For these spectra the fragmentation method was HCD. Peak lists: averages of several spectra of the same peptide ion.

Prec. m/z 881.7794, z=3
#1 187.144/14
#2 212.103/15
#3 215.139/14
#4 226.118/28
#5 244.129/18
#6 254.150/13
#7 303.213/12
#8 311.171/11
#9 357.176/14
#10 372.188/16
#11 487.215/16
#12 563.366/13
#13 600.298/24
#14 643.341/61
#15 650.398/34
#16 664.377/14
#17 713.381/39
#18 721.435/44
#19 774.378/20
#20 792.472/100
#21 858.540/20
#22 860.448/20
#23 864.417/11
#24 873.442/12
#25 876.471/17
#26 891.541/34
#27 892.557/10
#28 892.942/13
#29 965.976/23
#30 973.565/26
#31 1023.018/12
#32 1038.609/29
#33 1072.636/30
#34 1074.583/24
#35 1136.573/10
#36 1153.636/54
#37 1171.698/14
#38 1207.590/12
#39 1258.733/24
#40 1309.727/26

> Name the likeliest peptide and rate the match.
DKQDLIFGC(cam)EQGVDFVAASFIRK (almost certain)

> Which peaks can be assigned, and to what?
792.472	y7
1153.636	y10
721.435	y6
713.381	b6
650.398	y5
891.541	y8
1038.609	y9
226.118	b2-H2O
1309.727	y12
600.298	b5
965.976	y17++
860.448	b7
244.129	b2
487.215	b4
372.188	b3
357.176	int QDL
563.366	y4
303.213	y2
892.557	y8 13C
1136.573	y20++

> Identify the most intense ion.
For m/z 792.472, the assignment is y7: the last 7 residues (AASFIRK), charge 1+.

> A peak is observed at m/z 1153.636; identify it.
Identity of m/z 1153.636: y10 - the last 10 residues (DFVAASFIRK), charge 1+.

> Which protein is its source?
Pyruvate kinase I (pykF, P0AD61), residues 174 to 196.